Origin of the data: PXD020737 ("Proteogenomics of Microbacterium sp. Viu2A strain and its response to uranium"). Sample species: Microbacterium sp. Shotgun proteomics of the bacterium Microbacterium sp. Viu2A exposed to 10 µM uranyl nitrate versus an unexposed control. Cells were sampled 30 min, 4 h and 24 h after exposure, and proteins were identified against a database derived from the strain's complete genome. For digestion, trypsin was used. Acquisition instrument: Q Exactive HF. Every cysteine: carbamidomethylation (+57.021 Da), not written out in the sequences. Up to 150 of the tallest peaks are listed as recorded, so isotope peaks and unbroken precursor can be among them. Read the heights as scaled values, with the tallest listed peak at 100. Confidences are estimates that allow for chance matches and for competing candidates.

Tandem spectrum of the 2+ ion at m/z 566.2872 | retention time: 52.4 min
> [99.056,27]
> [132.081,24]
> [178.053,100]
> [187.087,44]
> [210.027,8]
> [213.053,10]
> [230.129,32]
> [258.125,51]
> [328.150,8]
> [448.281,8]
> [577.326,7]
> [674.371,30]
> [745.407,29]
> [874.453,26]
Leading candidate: AWEAPETLSK
ID confidence: very strong, 99%
Lower-ranked matches: none close
Molecular formula: C51H78N12O17
Precursor error: -0.8 ppm
Bond coverage: 5 of 9
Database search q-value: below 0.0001
Order taken from the database: A1-W2, T7-K10
Matched peaks: 230.13 (a2), 258.13 (b2), 328.15 (internal PET), 448.28 (y4), 577.33 (y5), 674.37 (y6), 745.41 (y7), 874.45 (y8)